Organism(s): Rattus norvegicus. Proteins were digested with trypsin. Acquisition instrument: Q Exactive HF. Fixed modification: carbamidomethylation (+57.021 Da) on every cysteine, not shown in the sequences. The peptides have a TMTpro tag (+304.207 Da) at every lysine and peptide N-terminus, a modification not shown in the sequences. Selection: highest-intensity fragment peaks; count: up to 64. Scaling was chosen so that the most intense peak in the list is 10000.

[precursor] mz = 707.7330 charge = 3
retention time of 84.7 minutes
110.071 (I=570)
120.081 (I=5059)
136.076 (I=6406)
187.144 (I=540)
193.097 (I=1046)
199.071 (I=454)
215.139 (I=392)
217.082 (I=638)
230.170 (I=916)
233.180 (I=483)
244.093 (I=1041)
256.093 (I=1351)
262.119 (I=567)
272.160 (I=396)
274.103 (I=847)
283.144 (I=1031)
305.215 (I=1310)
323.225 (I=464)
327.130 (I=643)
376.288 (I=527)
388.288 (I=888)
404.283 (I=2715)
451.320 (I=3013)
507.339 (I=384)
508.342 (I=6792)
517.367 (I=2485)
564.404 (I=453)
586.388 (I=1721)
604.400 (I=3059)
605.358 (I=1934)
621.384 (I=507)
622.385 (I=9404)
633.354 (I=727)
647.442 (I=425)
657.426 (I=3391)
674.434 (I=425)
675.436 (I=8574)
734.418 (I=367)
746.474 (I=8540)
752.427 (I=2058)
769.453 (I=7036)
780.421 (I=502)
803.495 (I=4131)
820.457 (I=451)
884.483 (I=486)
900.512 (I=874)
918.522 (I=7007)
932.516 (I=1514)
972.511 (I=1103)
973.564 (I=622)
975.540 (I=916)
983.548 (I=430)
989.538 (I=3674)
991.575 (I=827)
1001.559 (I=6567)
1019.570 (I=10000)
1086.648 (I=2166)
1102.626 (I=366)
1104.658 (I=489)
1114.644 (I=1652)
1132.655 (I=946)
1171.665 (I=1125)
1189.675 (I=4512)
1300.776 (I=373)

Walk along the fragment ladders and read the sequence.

The precursor, m/z 707.7330 with charge state 3+, has neutral mass 2120.177 Da.

y ladder from the C-terminus, baseline water + proton = 19.018:
y1 451.320: +432.302 = K(+304.21)
y2 508.342: +57.022 = G
y3 622.385: +114.043 = N
y4 769.453: +147.068 = F
y5 932.516: +163.063 = Y
y6 989.538: +57.022 = G
y7 1102.626: +113.088 = L/I
From the last y ion up to MH+: 1018.56 = an open gap

Series: b; read from: N-terminus; start: a proton (1.007):
b1 404.283: +403.276 = V with the terminal +304.21
b2 517.367: +113.084 = L/I
b3 604.400: +87.033 = S
b4 675.436: +71.036 = A
b5 746.474: +71.038 = A
b6 803.495: +57.021 = G
b7 918.522: +115.027 = D
b8 1019.570: +101.048 = T
b9 1132.655: +113.085 = L/I
b10 1189.675: +57.020 = G

The peptide in the match is VLSAAGDTLGYFNGK, at 2120.176 Da by calculation. The steps do not tell L from I, so the letters chosen there are not shown by the ladders.

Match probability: 99%
Identified fragments: 1019.57: b8, 622.39: y3, 675.44: b4, 746.47: b5, 769.45: y4, 918.52: b7, 508.34: y2, 1001.56: b8-H2O, 136.08: imm(Y), 120.08: imm(F), 1189.68: b10, 803.50: b6, 989.54: y6, 657.43: b4-H2O, 604.40: b3, 451.32: y1, 404.28: b1, 517.37: b2, 752.43: y4-NH3, 605.36: y3-NH3, 586.39: b3-H2O, 1114.64: b9-H2O, 932.52: y5, 256.09: internal GDT-H2O, 305.22: intact tag, 1171.67: b10-H2O, 972.51: y6-NH3, 244.09: internal AGD, 1132.66: b9, 900.51: b7-H2O, 274.10: internal GDT, 991.58: a8, 217.08: internal DT, 262.12: internal FN, 187.14: internal TL-CO, 376.29: a1, 1104.66: a9, 199.07: internal DT-H2O, 647.44: a4, 272.16: internal LSA, 215.14: internal TL, 1102.63: y7